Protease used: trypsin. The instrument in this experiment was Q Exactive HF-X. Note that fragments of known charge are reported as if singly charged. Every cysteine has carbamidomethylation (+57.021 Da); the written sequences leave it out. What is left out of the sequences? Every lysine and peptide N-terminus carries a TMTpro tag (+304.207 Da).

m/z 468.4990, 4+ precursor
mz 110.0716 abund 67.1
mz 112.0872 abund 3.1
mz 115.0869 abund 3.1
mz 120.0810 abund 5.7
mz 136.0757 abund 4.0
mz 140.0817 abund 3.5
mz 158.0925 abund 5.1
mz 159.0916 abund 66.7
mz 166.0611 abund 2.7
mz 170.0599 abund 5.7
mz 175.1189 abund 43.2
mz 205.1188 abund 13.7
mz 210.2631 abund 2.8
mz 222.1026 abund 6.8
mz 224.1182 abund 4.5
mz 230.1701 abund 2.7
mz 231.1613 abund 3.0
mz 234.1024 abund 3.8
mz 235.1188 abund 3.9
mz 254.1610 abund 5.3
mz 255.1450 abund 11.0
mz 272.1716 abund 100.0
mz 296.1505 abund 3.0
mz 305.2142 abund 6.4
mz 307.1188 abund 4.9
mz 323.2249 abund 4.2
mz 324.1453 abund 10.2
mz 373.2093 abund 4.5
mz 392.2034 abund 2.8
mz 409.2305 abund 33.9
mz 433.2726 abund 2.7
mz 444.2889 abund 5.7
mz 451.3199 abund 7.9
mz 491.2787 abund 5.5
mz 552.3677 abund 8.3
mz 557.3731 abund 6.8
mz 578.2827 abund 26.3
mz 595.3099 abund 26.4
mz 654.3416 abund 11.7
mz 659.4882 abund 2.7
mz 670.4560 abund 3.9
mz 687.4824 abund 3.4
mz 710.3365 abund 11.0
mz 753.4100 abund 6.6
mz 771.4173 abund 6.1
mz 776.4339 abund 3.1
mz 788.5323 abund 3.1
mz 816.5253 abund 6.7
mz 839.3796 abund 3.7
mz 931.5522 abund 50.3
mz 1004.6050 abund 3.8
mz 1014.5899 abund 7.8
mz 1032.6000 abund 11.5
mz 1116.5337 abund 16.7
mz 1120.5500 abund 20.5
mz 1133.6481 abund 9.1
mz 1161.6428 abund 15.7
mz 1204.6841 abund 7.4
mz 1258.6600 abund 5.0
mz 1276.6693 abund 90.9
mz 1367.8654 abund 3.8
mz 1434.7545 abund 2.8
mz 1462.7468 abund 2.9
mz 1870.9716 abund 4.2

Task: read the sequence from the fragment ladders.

Precursor neutral mass is 1869.967 Da (m/z 468.4990, charge state 4+).

y ladder (C-terminus first), start = water + proton (19.018):
y1 175.1189: +156.1011 = R
y2 272.1716: +97.0527 = P
y3 409.2305: +137.0589 = H
y4 595.3099: +186.0794 = W
y5 710.3365: +115.0266 = D
y6 839.3796: +129.0431 = E
Taking the last y ion from MH+ leaves 1031.59 = a gap, not read here

b ions read from the N-terminal end; the starting point is a proton (1.007):
b(n) 687.4824: +686.4751 = a gap, not read here
b(n) 816.5253: +129.0429 = E
b(n) 931.5522: +115.0269 = D
b(n) 1032.6000: +101.0478 = T
b(n) 1161.6428: +129.0428 = E
b(n) 1276.6693: +115.0265 = D
b(n) 1462.7468: +186.0775 = W
Spacing between the final b ion and MH+ minus water: 390.22 = a gap, not read here

Partial sequence: <686.4751>EDTEDWHPR.

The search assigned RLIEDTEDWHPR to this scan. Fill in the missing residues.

The gap of 686.4751 is [TMTpro]-RLI, calculated 686.476.
Calculated mass 1869.966 Da; observed 1869.967 Da.

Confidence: 99%
Ion assignments:
mz,ion
110.0716,imm. H
112.0872,imm. R-NH3
158.0925,y(1)-NH3+
159.0916,imm. W
175.1189,y(1)+
205.1188,y(3)++
231.1613,b(1)++
235.1188,int. HP
254.1610,y(2)-H2O+
255.1450,y(2)-NH3+
272.1716,y(2)+
296.1505,int. WH-CO
305.2142,intact tag
324.1453,int. WH
392.2034,y(3)-NH3+
409.2305,y(3)+
557.3731,b(2)-NH3+
578.2827,y(4)-NH3+
595.3099,y(4)+
659.4882,a(3)+
670.4560,b(3)-NH3+
687.4824,b(3)+
710.3365,y(5)+
788.5323,a(4)+
816.5253,b(4)+
839.3796,y(6)+
931.5522,b(5)+
1004.6050,a(6)+
1014.5899,b(6)-H2O+
1032.6000,b(6)+
1133.6481,a(7)+
1161.6428,b(7)+
1258.6600,b(8)-H2O+
1276.6693,b(8)+
1434.7545,a(9)+
1462.7468,b(9)+
1870.9716,p+